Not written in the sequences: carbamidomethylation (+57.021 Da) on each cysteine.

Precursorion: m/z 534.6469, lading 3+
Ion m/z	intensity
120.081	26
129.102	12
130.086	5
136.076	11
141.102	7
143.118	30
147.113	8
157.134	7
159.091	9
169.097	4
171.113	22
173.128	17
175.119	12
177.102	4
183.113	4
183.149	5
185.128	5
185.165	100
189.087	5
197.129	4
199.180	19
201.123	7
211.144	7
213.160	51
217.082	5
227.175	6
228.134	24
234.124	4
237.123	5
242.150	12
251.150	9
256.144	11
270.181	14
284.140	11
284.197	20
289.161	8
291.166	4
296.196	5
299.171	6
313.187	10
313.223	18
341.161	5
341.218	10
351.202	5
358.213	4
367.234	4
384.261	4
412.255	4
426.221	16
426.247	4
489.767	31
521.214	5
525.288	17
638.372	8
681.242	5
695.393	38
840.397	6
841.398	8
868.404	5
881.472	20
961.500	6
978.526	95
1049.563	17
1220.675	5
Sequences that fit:
* VIAVGLAPWGLVHNR (99%)
PTMs: none; Error: -0.8 ppm; Protein match: Transient receptor potential cation channel subfamily M member 4 (trpm4a, A0A8P4KMC1); Position in protein: 199-213; Organism: Dicentrarchus labrax; Stretches of unproven order: V1-I2, V4-L6
Fragment assignments: 175.119 (y1), 289.161 (y2), 426.221 (y3), 525.288 (y4), 638.372 (y5), 695.393 (y6), 881.472 (y7), 978.526 (y8), 489.767 (y8(2+)), 1049.563 (y9), 213.160 (b2), 284.197 (b3), 961.500 (y8-NH3), 185.165 (a2), 141.102 (int AP-CO), 143.118 (int AV-CO), 157.134 (int IA-CO), 169.097 (int AP), 171.113 (int AV), 185.128 (int IA), 228.134 (int AVG), 242.150 (int GLA), 256.144 (int PW-CO), 270.181 (int VGL), 284.140 (int PW), 341.161 (int PWG), 341.218 (int IAVG), 159.091 (Imm-W)

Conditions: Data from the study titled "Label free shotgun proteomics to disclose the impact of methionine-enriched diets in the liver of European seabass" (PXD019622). The sample derives from Dicentrarchus labrax. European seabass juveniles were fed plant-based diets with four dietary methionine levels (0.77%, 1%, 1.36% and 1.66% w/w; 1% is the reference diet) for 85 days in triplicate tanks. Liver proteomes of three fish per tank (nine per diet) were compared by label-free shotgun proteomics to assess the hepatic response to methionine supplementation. Conditions of this sample: material: liver; time: 85 days of feeding. Protein cleavage by trypsin. Spectra from Q Exactive.